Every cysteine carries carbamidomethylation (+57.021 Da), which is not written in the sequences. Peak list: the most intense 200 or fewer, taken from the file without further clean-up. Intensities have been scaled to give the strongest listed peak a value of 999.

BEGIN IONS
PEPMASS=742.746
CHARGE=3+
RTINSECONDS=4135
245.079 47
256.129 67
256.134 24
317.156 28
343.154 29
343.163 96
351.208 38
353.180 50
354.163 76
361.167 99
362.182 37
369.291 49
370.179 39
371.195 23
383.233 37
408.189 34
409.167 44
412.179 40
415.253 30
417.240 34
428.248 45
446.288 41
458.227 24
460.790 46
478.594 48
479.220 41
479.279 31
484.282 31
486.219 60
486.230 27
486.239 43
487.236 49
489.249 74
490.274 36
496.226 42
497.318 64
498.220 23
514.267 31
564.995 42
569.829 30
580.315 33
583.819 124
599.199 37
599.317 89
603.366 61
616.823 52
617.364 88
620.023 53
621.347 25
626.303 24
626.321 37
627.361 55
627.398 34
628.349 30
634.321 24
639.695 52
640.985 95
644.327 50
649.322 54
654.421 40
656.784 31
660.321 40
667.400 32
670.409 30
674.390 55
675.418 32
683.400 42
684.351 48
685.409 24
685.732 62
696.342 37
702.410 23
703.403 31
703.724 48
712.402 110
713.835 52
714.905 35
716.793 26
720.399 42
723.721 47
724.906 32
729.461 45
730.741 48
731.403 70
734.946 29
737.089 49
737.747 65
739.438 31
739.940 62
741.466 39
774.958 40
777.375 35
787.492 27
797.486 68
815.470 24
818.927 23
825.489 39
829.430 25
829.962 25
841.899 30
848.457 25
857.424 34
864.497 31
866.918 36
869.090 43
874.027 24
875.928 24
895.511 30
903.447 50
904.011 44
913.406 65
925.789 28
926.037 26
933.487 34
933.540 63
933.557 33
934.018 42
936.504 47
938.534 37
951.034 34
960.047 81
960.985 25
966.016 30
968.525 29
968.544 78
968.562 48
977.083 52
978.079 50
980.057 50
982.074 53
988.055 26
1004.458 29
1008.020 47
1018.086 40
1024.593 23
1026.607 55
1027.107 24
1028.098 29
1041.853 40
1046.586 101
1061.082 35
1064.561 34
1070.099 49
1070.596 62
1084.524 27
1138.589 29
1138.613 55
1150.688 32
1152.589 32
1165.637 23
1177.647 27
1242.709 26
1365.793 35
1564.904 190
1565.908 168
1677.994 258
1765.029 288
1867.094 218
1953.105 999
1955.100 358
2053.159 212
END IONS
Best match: SSVSTSISLLLNAQLIIDHSK 0.99
Mods: none
Chemical formula: C97H168N26O33
Intensity explained: 36%
Backbone bonds with an ion: 14 of 20
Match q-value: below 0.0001
Residues whose order the peaks leave open: A13-Q14, D18-K21
Marked peaks:
- y4, 486.239
- y5, 599.317
- y6, 712.402
- y7, 825.489
- y9, 1024.593
- y10, 1138.613
- y13(2+), 739.438
- y14, 1564.904
- y15, 1677.994
- y16, 1765.029
- y17(2+), 933.540
- y18, 1953.105
- y19(2+), 1026.607
- y20(2+), 1070.099
- b4, 361.167
- y8-NH3, 936.504
- y11-H2O(2+), 617.364
- y12-NH3(2+), 674.390
- y16-H2O(2+), 874.027
- y18-NH3(2+), 968.544
- y19-NH3(2+), 1018.086
- y20-H2O(2+), 1061.082
- b3-H2O, 256.129
- b4-H2O, 343.163
- b7-H2O, 644.327
- b19-H2O(2+), 988.055
- precursor-NH3(3+), 737.089
- y19(2+) iso1, 1027.107
- y20(2+) iso1, 1070.596
- y14 iso1, 1565.908

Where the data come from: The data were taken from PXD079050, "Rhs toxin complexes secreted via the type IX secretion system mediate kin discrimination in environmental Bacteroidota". The sample under study is from Chryseobacterium nematophagum. Sample conditions: material: culture supernatant (secreted proteins); genotype: wild type; time: overnight culture; extract: TCA precipitation. Proteins were digested with trypsin. The mass spectrometer was timsTOF HT.